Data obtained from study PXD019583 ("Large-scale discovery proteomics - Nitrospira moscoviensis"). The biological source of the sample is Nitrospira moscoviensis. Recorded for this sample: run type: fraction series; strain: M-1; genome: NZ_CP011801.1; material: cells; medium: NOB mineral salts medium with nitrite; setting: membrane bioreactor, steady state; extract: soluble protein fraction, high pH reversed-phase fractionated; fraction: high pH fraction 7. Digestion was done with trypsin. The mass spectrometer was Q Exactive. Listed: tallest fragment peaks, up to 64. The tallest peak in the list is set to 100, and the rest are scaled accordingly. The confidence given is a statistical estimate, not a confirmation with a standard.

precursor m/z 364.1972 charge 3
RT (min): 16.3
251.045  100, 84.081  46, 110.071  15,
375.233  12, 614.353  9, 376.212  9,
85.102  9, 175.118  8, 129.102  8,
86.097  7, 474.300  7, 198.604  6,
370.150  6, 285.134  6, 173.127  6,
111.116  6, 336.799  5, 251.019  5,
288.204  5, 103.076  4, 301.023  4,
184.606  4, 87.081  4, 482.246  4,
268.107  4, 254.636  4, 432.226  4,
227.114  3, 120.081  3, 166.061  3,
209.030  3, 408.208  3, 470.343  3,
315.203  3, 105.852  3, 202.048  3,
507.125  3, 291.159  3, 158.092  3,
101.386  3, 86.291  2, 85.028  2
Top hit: KFHGM(+15.99)VSLR (firm, 99%)
Mods: oxidation on M5 | Precursor mass error: -5.1 ppm | Bonds covered: 5 of 8 | Protein's organism: Nitrospira moscoviensis | Residues the ladder does not order: K1-F2, H3-M5
Fragment annotation: 175.118 is y1; 288.204 is y2; 375.233 is y3; 474.300 is y4; 408.208 is y7(2+); 158.092 is y1-NH3; 614.353 is y6-CH4SO; 376.212 is y7-CH4SO(2+); 198.604 is b3-NH3(2+); 227.114 is b4-NH3(2+); 84.081 is imm(K-NH3); 86.097 is imm(L/I); 110.071 is imm(H); 120.081 is imm(F)